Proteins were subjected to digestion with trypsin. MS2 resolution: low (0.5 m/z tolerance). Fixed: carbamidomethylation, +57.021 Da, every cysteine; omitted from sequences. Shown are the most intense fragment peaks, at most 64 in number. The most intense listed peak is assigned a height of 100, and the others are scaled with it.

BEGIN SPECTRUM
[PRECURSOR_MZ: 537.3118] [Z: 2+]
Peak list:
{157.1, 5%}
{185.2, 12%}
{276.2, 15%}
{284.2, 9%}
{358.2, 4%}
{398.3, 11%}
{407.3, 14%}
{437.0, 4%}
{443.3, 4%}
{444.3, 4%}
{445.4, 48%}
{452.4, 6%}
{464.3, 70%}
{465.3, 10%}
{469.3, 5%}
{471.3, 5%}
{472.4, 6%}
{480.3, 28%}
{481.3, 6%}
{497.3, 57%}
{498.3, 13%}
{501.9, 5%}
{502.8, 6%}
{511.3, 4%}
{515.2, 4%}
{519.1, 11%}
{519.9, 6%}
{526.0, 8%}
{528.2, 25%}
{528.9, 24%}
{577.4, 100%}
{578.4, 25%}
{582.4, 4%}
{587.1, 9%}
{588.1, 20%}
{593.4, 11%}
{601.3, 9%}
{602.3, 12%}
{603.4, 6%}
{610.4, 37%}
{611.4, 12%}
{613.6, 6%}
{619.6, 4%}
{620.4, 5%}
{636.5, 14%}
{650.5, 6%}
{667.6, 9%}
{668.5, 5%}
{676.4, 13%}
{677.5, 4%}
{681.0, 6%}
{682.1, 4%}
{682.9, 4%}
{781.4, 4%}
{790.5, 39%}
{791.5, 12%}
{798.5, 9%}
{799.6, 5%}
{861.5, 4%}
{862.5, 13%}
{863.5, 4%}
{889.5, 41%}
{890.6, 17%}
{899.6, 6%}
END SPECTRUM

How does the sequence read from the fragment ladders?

The precursor m/z of 537.3118 at charge 2+ translates to a neutral mass of 1072.609 Da.

y fragments, read from the C-terminus, starting with one water and one proton (19.018):
y2 276.2: +257.2 = maybe A + W, or C(+57.02) + P, or E + K/Q, or R + T; order not shown
y3 407.3: +131.1 = M
y4 464.3: +57.0 = G
y5 577.4: +113.1 = L/I
y6 676.4: +99.0 = V
y7 790.5: +114.1 = N
y8 889.5: +99.0 = V
MH+ - last y ion: 184.1 = maybe A + L/I, or P + S; order not shown

b series read N-terminus first; origin at a proton (1.007):
b2 185.2: +184.2 = maybe A + L/I, or P + S; order not shown
b3 284.2: +99.0 = V
b4 398.3: +114.1 = N
b5 497.3: +99.0 = V
b6 610.4: +113.1 = L/I
b7 667.6: +57.2 = G
b8 798.5: +130.9 = M
b9 899.6: +101.1 = T
MH+ minus water minus the last b ion: 156.0 = R

So far the sequence reads [184.2]VNVLGMTR, with masses in place of the unread parts. Read L as L or I.

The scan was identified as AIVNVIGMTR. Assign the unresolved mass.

184.2: AI, 184.121 by calculation
The whole peptide comes to 1072.606 Da, against 1072.609 measured.

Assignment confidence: very strong, 99%
Fragment annotation:
185.2	b_2
276.2	y_2
284.2	b_3
398.3	b_4
407.3	y_3
445.4	y_8²⁺
464.3	y_4
465.3	y_4 M+1
469.3	a_5
480.3	b_5-NH3
481.3	b_5-NH3 M+1
497.3	b_5
498.3	b_5 M+1
501.9	y_9²⁺
528.2	precursor-H2O²⁺
577.4	y_5
578.4	y_5 M+1
582.4	a_6
593.4	b_6-NH3
610.4	b_6
611.4	b_6 M+1
650.5	b_7-NH3
667.6	b_7
668.5	b_7 M+1
676.4	y_6
677.5	y_6 M+1
781.4	b_8-NH3
790.5	y_7
791.5	y_7 M+1
798.5	b_8
799.6	b_8 M+1
889.5	y_8
890.6	y_8 M+1
899.6	b_9